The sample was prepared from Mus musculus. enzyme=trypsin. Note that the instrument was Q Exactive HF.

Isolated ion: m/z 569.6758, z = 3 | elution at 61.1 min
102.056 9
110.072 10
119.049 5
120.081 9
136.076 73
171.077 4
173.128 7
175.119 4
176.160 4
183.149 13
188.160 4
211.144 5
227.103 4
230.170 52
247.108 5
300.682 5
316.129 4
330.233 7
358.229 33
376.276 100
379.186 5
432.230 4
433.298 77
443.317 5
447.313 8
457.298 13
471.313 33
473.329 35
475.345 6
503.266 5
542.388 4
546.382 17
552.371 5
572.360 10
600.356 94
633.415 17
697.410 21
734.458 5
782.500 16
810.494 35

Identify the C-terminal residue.
Lysine (K).

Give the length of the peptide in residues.
The peptide is 11 residues long.

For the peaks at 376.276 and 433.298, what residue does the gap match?
Observed difference: 57.022. Matching residue: glycine (G). Residue mass: 57.021.

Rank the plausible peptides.
[TMT6plex]-QLEPIYTSLGK[TMT6plex] (confident)

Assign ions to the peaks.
{"immonium E": 102.056, "immonium Y": 136.076, "int(PI-28)": 183.149, "int(PI)": 211.144, "int(EP)": 227.103, "whole tag": 230.170, "a1": 330.233, "b1": 358.229, "y1": 376.276, "y2": 433.298, "a2": 443.317, "b2": 471.313, "y3": 546.382, "a3": 572.360, "b3": 600.356, "y4": 633.415, "b4": 697.410, "y5": 734.458, "a5": 782.500, "b5": 810.494}

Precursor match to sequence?
The computed m/z is 569.6746; the error is therefore +2.1 ppm.

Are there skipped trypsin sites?
Zero.

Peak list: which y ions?
y1, y2, y3, y4 and y5.